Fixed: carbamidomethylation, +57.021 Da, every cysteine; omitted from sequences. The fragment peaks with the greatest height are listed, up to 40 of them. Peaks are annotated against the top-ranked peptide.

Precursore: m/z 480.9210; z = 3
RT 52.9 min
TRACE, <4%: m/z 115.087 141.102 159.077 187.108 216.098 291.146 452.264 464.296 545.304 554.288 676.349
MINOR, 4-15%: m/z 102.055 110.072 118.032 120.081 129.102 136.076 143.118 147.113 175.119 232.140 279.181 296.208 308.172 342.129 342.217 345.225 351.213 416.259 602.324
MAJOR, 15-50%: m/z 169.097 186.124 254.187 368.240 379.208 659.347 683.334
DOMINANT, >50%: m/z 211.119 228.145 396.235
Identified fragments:
imm E: 102.055
y1: 175.119
y2: 232.140
b3: 342.217
y3: 345.225
y4: 416.259
y5: 545.304
b5: 554.288
y6: 602.324
y7: 659.347
b6: 683.334
Likeliest peptide: KVNPDEVGGEALGR [0.99]
PTMs: none
Formula: C60H101N19O22
Order not shown by the fragments: K1-N3, P4-D5

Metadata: Proteins were digested with trypsin. The spectra were recorded on Q Exactive Plus.